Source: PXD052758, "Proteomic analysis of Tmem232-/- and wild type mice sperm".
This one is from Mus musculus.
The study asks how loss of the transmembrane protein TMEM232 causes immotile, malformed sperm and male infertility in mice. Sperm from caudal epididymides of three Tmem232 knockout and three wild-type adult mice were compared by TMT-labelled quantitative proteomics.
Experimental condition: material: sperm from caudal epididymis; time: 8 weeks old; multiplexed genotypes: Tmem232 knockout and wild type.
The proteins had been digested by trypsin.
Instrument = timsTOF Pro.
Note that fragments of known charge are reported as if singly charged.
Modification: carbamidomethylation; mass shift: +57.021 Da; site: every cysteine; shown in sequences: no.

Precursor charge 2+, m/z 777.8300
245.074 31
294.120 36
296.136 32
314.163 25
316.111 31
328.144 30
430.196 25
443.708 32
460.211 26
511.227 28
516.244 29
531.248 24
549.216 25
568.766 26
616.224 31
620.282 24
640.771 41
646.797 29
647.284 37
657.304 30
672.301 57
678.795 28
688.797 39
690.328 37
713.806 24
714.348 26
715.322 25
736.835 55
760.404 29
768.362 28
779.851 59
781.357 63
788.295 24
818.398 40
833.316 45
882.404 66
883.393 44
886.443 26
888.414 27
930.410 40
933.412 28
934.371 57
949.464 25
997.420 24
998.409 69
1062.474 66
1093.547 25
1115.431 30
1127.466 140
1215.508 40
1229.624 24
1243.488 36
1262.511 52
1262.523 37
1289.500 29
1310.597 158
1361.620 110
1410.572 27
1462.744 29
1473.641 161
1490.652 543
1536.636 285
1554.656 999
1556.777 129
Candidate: EDALEDTRDSEM[+15.9949]K
How sure: fairly confident
Runners-up: -
Modified residues: oxidation on M12; Formula: C60H99N17O29S; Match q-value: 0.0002; From protein: Clusterin (Clu, Q06890); Taxon: Mus musculus
Fragment ions: {"245.074": "b2", "316.111": "b3", "620.282": "y10++", "646.797": "y11-H2O++", "647.284": "y11-NH3++", "781.357": "y6", "818.398": "y7-CH4SO", "882.404": "y7", "930.410": "b8", "997.420": "y8", "1062.474": "y9-CH4SO", "1115.431": "b10-NH3", "1243.488": "b11-H2O", "1310.597": "y11", "1361.620": "y12-CH4SO", "1554.656": "parent"}